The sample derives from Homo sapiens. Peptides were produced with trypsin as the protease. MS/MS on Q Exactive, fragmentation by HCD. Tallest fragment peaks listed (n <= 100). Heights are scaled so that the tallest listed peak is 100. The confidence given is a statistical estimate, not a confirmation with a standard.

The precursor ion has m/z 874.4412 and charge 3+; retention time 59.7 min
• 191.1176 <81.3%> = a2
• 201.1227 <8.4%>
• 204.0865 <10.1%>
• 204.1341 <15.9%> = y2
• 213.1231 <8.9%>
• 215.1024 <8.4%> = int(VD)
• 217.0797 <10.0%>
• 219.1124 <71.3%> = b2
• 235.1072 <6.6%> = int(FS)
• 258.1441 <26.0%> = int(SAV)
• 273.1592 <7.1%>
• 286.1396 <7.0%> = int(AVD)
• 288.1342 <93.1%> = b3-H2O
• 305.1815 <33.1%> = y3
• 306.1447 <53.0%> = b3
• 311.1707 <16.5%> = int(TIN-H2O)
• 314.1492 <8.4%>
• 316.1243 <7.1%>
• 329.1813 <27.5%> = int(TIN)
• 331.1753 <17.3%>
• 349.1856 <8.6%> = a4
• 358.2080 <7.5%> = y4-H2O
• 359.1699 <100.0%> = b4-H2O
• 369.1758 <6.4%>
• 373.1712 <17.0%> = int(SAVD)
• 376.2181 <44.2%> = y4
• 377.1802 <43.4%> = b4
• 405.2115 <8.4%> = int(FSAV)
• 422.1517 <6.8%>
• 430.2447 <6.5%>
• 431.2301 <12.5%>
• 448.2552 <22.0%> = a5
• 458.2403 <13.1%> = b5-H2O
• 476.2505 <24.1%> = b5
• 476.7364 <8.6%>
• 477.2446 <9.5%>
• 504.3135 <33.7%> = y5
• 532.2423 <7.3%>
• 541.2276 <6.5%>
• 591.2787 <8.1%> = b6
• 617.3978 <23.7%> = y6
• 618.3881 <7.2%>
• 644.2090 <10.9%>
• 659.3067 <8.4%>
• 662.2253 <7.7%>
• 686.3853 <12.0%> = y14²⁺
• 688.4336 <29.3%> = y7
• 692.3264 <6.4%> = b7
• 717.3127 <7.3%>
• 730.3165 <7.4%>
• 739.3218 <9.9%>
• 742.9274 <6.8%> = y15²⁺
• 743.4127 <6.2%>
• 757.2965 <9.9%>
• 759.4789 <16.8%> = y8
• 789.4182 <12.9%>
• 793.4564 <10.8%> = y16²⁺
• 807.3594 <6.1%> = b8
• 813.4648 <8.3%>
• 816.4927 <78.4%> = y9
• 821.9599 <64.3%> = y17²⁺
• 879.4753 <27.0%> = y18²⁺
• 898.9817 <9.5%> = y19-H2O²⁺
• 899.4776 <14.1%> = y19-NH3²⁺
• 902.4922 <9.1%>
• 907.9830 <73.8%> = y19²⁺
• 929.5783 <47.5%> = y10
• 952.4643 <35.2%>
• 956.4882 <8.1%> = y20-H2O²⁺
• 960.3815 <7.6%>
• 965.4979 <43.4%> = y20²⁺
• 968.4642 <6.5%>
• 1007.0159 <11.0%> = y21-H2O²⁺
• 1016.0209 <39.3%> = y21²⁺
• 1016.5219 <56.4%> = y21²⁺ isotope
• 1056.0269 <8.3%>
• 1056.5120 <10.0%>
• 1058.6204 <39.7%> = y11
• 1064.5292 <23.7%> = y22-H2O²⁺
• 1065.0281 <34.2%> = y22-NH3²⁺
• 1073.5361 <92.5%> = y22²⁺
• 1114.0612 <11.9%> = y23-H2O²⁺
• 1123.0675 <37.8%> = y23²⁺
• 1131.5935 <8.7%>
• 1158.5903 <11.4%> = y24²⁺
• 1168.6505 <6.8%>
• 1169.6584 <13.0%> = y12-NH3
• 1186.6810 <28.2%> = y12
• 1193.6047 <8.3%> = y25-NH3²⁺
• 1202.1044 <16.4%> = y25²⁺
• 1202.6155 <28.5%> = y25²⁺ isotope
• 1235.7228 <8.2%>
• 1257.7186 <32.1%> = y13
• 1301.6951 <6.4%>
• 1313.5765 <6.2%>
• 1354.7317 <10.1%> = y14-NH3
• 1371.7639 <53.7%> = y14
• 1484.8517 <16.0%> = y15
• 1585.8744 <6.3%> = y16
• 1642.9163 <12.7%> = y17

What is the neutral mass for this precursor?
Result 2620.302 Da; calc: (m/z − 1.00728) × 3.

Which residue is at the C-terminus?
Residue: lysine (K).

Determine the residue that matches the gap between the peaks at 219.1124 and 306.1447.
The spacing comes out at 87.0323. That corresponds to serine (S), residue mass 87.0320.

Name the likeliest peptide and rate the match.
AFSAVDTDGN[+0.9840]GTINAQELGAALKATGK
Est. probability: 99%
Other contenders: none found

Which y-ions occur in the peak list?
y2, y3, y4, y5, y6, y7, y8, y9, y10, y11, y12, y13, y14, y15, y16, y17, y18, y19, y20, y21, y22, y23, y24 and y25.

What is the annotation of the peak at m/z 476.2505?
m/z 476.2505, ion b5, the first 5 residues (AFSAV), charge 1+.

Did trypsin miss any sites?
Yes, 1; the enzyme did not cut after K23.